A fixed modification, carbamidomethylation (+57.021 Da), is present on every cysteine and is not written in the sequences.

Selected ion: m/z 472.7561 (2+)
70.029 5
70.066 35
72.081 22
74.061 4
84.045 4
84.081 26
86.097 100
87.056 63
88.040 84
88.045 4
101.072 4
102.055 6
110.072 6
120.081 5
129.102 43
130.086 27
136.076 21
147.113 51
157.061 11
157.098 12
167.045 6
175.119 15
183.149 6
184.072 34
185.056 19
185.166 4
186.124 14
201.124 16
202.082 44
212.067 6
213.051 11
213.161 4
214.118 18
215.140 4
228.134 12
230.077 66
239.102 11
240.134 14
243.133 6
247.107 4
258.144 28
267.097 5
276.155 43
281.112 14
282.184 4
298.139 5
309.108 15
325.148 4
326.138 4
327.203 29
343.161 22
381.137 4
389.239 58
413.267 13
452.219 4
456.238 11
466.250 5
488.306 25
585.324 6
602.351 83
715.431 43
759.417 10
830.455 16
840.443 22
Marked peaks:
147.113: y1
276.155: y2
389.239: y3
488.306: y4
602.351: y5
715.431: y6
830.455: y7
230.077: b2
343.161: b3
129.102: y1-H2O
130.086: y1-NH3
258.144: y2-H2O
585.324: y5-NH3
212.067: b2-H2O
213.051: b2-NH3
325.148: b3-H2O
326.138: b3-NH3
87.056: a1
202.082: a2
185.166: internal VL-CO
186.124: internal NV-CO
213.161: internal VL
214.118: internal NV
215.140: internal LE-CO
228.134: internal LN
243.133: internal LE
327.203: internal LNV
72.081: V immonium
84.045: E-H2O immonium
84.081: K-NH3 immonium
86.097: L/I immonium
88.040: D immonium
102.055: E immonium
Best match: NDLNVLEK
Probability correct: 99%
Mods: none | Theoretical neutral mass: 943.4975 Da | Precursor mass error: +0.2 ppm | Intensity explained: 74% | Bond coverage: 7 of 7 | Neutral mass: 943.498 Da

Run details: Material from Verticillium dahliae JR2 was analysed. The study tests whether the clock proteins Frq and Frh of the plant pathogenic fungus Verticillium dahliae form a complex, and whether this depends on arginine 806 of Frh. GFP pull-downs from strains expressing Frh-GFP or Frh(R806H)-GFP were compared with a wild-type control carrying free GFP, in three biological replicates. The digest was prepared with trypsin. MS used: Q Exactive HF. Fragment m/z values are singly charged equivalents where a charge could be assigned, and as recorded otherwise.